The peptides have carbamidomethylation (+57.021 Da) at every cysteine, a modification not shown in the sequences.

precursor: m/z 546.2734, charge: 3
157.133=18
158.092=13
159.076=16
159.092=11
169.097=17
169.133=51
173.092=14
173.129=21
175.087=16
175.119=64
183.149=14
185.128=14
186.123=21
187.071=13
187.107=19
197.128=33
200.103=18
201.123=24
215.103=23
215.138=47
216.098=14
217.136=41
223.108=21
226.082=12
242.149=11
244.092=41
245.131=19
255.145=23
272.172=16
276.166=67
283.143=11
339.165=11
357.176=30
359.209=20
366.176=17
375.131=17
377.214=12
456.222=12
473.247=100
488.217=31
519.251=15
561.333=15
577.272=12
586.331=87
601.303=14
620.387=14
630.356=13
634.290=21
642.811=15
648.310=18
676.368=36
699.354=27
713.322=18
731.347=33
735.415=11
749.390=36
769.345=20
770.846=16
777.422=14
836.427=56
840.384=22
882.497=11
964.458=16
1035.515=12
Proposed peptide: LMNEIAQSYLNSPR isolated at M+1 (prob. 0.90)
Modified residues: none; Formula: C70H114N20O23S; Order not shown by the fragments: L1-M2, N3-E4, A6-Q7
Peak labels:
157.133=18 "n/a"
158.092=13 "y1-NH3+"
159.076=16 "n/a"
159.092=11 "n/a"
169.097=17 "n/a"
169.133=51 "n/a"
173.092=14 "n/a"
173.129=21 "n/a"
175.087=16 "n/a"
175.119=64 "y1+"
183.149=14 "n/a"
185.128=14 "n/a"
186.123=21 "n/a"
187.071=13 "n/a"
187.107=19 "n/a"
197.128=33 "n/a"
200.103=18 "n/a"
201.123=24 "n/a"
215.103=23 "n/a"
215.138=47 "n/a"
216.098=14 "n/a"
217.136=41 "a2+"
223.108=21 "n/a"
226.082=12 "n/a"
242.149=11 "n/a"
244.092=41 "n/a"
245.131=19 "b2+"
255.145=23 "y2-NH3+"
272.172=16 "y2+"
276.166=67 "n/a"
283.143=11 "n/a"
339.165=11 "NEI-H2O internal"
357.176=30 "NEI internal"
359.209=20 "y3+"
366.176=17 "n/a"
375.131=17 "MNE internal"
377.214=12 "n/a"
456.222=12 "y4-NH3+"
473.247=100 "y4+"
488.217=31 "b4+"
519.251=15 "n/a"
561.333=15 "n/a"
577.272=12 "n/a"
586.331=87 "y5+"
601.303=14 "b5+"
620.387=14 "n/a"
630.356=13 "n/a"
634.290=21 "n/a"
642.811=15 "n/a"
648.310=18 "n/a"
676.368=36 "n/a"
699.354=27 "n/a"
713.322=18 "n/a"
731.347=33 "n/a"
735.415=11 "n/a"
749.390=36 "y6+"
769.345=20 "n/a"
770.846=16 "n/a"
777.422=14 "n/a"
836.427=56 "y7+"
840.384=22 "n/a"
882.497=11 "n/a"
964.458=16 "n/a"
1035.515=12 "y9+"

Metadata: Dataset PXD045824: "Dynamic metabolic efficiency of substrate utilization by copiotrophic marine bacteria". Species listed for the study: Alteromonas macleodii and Ruegeria pomeroyi DSS-3. Experimental condition: strain: DSS-3; material: cells; medium: acetate. The digesting enzyme was trypsin. Measurements were performed with Orbitrap Fusion as the instrument.